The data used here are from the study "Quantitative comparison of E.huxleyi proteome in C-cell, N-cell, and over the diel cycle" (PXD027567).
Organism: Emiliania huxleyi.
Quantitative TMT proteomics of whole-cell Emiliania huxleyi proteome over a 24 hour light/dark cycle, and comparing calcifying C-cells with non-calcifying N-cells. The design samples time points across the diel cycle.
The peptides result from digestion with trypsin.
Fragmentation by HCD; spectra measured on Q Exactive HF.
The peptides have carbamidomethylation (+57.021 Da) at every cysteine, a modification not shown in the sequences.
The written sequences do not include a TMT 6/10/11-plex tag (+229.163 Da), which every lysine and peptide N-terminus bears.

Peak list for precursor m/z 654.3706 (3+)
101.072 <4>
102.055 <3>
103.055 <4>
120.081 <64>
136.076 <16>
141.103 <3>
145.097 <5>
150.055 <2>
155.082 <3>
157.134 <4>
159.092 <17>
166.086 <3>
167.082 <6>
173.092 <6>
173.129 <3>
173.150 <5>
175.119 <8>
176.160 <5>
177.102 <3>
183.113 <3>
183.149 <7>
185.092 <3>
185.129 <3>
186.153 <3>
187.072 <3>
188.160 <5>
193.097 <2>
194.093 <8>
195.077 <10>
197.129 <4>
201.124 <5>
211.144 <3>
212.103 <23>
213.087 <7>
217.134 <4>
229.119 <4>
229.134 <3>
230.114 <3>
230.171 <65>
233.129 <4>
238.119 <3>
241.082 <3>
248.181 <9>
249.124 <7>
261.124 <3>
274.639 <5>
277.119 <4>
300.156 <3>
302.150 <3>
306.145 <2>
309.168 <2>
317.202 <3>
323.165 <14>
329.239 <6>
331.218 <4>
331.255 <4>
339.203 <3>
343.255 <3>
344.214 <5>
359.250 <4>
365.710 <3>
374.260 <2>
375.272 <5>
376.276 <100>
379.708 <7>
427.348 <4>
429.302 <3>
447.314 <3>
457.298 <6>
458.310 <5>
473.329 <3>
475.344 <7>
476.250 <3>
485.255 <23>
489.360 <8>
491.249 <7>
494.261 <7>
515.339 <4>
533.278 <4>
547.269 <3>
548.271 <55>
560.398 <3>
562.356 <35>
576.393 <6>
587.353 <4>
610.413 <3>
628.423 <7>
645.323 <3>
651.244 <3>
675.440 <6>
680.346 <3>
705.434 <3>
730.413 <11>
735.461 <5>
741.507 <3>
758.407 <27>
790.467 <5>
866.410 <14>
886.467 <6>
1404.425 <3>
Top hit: TCGPLQTALDLWK
Est. probability: 0.99
Chemical formula: C83[13C]8H147N19[15N]2O24S | Backbone bonds with an ion: 10 of 12 | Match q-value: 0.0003 | Protein match: Ribulose bisphosphate carboxylase large chain (rbcL, Q4G3F4) | Protein positions: 454-466 | Observed mass: 1960.090 Da
Assignments: 101.072 = Imm-Q, 159.092 = Imm-W, 230.171 = intact tag, 300.156 = internal ALD, 331.218 = b1, 339.203 = internal PLQ, 359.250 = y1-NH3, 376.276 = y1, 491.249 = b2, 548.271 = b3, 562.356 = y2, 645.323 = b4, 675.440 = y3, 730.413 = a5, 758.407 = b5, 790.467 = y4, 886.467 = b6
Likely also present: SESFADLFEESLK, charge 3, m/z 654.02; its peaks: 489.360 = y2, 533.278 = b3, 576.393 = y3, 680.346 = b4, 705.434 = y4, 866.410 = b6